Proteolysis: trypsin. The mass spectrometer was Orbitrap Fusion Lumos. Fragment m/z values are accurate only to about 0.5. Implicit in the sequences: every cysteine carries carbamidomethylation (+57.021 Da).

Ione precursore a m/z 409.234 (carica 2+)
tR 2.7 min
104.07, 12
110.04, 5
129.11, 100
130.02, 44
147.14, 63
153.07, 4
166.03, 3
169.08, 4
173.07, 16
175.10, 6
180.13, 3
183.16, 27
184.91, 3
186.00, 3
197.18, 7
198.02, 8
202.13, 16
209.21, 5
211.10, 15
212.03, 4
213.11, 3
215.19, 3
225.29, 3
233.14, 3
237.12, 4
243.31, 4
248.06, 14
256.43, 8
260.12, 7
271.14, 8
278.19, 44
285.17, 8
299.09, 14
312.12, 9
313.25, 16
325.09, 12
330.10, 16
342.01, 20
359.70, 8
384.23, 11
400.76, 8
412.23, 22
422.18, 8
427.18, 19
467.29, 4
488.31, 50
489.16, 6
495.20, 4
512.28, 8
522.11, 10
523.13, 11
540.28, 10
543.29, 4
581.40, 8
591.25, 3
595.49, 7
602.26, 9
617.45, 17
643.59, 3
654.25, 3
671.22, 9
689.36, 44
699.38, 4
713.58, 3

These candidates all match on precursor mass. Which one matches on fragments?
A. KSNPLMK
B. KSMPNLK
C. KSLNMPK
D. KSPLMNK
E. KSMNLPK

KSNPLMK, listed as A.

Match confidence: 99%
Labelled peaks:
129.11,y1-H2O
147.14,y1
488.31,y4
278.19,y2
689.36,y6
427.18,b4
330.10,b3
313.25,b3-NH3
104.07,imm(M)
540.28,b5
602.26,y5
312.12,b3-H2O
512.28,a5
198.02,b2-H2O
260.12,y2-H2O
489.16,y4 isotope
654.25,b6-NH3